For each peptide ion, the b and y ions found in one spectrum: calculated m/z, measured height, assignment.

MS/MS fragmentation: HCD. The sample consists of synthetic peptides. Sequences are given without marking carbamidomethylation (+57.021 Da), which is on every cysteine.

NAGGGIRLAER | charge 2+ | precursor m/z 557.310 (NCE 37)
175.119;100 [y1]
186.087;47 [b2]
243.109;8 [b3]
300.130;2 [b4]
304.162;6 [y2]
322.696;2 [y5++]
357.152;3 [b5]
370.214;1 [b8++]
375.199;13 [y3]
379.238;2 [y6++]
405.733;1 [b9++]
407.748;3 [y7++]
436.259;4 [y8++]
464.770;11 [y9++]
488.283;24 [y4]
500.288;15 [y10++]
626.337;6 [b7]
644.384;1 [y5]
739.421;2 [b8]
810.458;4 [b9]
814.489;1 [y7]
871.511;1 [y8]
928.532;3 [y9]
939.501;27 [b10]
999.569;1 [y10]

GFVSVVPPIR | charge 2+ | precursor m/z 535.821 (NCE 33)
175.119;5 [y1]
205.097;38 [b2]
288.203;1 [y2]
291.192;1 [y5++]
304.166;13 [b3]
385.256;4 [y3]
391.198;8 [b4]
433.777;1 [y8++]
482.309;100 [y4]
490.266;4 [b5]
581.377;70 [y5]
589.334;1 [b6]
680.445;25 [y6]
767.477;83 [y7]
866.546;12 [y8]

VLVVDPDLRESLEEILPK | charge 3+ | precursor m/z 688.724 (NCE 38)
147.113;14 [y1]
213.160;62 [b2]
244.166;100 [y2]
312.228;9 [b3]
357.250;11 [y3]
470.334;2 [y4]
599.376;2 [y5]
607.343;1 [y10++]
663.885;11 [y11++]
769.925;19 [y13++]
827.438;3 [y14++]
876.973;4 [y15++]
926.507;5 [y16++]
1057.578;1 [y9]

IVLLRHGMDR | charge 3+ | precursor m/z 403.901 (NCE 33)
175.119;51 [y1]
213.160;11 [b2]
290.146;1 [y2]
308.137;6 [y5++]
326.244;1 [b3]
421.186;1 [y3]
442.730;15 [y7++]
478.208;9 [y4]
499.272;100 [y8++]
518.292;3 [b9++]
548.806;64 [y9++]
615.267;17 [y5]

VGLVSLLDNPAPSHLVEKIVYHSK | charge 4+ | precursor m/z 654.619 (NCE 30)
147.113;12 [y1]
157.097;11 [b2]
234.145;7 [y2]
270.181;48 [b3]
369.250;14 [b4]
371.204;4 [y3]
456.282;3 [b5]
512.956;12 [y13+++]
534.267;6 [y4]
568.986;15 [y15+++]
607.000;5 [y16+++]
608.358;3 [y10++]
633.336;12 [y5]
645.343;13 [y17+++]
676.888;6 [y11++]
682.450;3 [b7]
683.037;11 [y18+++]
720.404;5 [y12++]
720.732;6 [y19+++]
746.420;10 [y6]
749.743;12 [y20+++]
768.930;100 [y13++]
782.765;7 [y21+++]
804.449;15 [y14++]
839.467;7 [y23+++]
852.975;66 [y15++]
909.997;13 [y16++]
911.520;18 [b9]
967.510;20 [y17++]
1003.557;6 [y8]
1024.052;14 [y18++]

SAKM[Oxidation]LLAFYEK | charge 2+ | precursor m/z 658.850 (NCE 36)
147.113;88 [y1]
159.076;16 [b2]
276.155;68 [y2]
287.171;50 [b3]
434.207;26 [b4]
439.219;100 [y3]
547.291;20 [b5]
579.815;23 [y9++]
586.287;68 [y4]
615.334;4 [y10++]
657.324;91 [y5]
660.375;5 [b6]
731.412;21 [b7]
770.408;72 [y6]
878.480;15 [b8]
883.492;86 [y7]
1030.528;33 [y8]

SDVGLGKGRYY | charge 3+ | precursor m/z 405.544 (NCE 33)
182.081;12 [y1]
203.066;20 [b2]
302.135;1 [b3]
343.685;7 [y5++]
345.145;3 [y2]
359.156;1 [b4]
372.195;31 [y6++]
428.737;17 [y7++]
457.248;55 [y8++]
501.246;2 [y3]
506.782;22 [y9++]
558.267;58 [y4]
564.296;10 [y10++]
686.362;18 [y5]
743.383;100 [y6]
856.468;10 [y7]
913.489;29 [y8]

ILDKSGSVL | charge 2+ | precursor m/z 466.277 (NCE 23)
132.102;27 [y1]
227.175;28 [b2]
231.170;4 [y2]
342.202;2 [b3]
351.195;1 [b7++]
400.729;4 [b8++]
409.735;3 [y8++]
462.256;2 [y5]
590.351;4 [y6]
614.351;1 [b6]
701.383;16 [b7]
705.378;100 [y7]
800.451;37 [b8]
818.462;44 [y8]

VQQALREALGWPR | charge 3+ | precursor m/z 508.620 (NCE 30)
175.119;2 [y1]
228.134;13 [b2]
272.172;3 [y2]
356.193;2 [b3]
413.233;1 [b7++]
448.751;1 [b8++]
458.251;2 [y3]
492.772;3 [y8++]
515.273;10 [y4]
549.314;5 [y9++]
584.833;21 [y10++]
628.357;5 [y5]
648.862;100 [y11++]
699.394;2 [y6]
712.891;26 [y12++]
828.436;1 [y7]
896.495;1 [b8]